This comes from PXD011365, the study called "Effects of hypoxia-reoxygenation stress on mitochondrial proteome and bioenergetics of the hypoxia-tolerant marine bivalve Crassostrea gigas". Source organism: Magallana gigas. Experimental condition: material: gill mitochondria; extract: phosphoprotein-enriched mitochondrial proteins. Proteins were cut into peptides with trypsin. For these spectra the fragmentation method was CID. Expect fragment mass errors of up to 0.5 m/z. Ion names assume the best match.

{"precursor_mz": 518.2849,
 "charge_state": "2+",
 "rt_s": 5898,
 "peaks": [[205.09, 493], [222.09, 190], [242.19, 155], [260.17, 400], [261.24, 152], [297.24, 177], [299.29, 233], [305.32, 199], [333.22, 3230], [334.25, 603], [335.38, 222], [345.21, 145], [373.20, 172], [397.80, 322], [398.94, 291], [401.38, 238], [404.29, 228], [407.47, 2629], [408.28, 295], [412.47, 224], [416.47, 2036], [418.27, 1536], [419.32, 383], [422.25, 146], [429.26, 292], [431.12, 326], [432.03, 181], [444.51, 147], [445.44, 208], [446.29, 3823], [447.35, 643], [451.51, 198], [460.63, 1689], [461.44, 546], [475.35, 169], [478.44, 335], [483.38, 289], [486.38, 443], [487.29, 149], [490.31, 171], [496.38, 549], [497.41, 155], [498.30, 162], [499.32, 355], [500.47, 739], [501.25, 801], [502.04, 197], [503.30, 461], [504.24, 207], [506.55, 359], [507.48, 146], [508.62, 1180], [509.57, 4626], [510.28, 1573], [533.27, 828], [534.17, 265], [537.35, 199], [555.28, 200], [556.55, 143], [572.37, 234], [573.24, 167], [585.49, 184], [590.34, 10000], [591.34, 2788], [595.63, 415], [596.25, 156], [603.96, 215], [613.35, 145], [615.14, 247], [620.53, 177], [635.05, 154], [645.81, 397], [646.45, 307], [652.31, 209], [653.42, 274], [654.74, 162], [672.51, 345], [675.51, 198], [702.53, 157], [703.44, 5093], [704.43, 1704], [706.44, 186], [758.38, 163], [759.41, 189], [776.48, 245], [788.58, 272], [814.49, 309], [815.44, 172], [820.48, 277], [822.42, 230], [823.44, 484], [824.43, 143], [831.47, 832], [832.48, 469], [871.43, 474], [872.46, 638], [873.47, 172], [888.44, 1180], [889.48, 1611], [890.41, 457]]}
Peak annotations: 205.09 -> b2+, 260.17 -> y2+, 333.22 -> b3+, 407.47 -> y7-H2O++, 416.47 -> y7++, 418.27 -> a4+, 446.29 -> y3+ or b4+, 503.30 -> b5+, 504.24 -> b5+ isotope, 509.57 -> p-H2O++, 533.27 -> y4+, 534.17 -> y4+ isotope, 590.34 -> y5+, 591.34 -> y5+ isotope, 703.44 -> y6+, 704.43 -> y6+ isotope, 776.48 -> b7+, 814.49 -> y7-NH3+, 815.44 -> y7-NH3+ isotope, 831.47 -> y7+, 832.48 -> y7+ isotope, 872.46 -> b8-NH3+, 873.47 -> b8-NH3+ isotope, 888.44 -> y8+, 889.48 -> b8+, 890.41 -> b8+ isotope
Leading candidate: FGQLGSWLK (confidence 0.99)
PTMs: none | Elemental formula: C50H74N12O12 | Calculated mass: 1034.5549 Da | Error: +0.3 ppm | Bonds covered: 7 of 8 | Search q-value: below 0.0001 | Residues the ladder does not order: S6-W7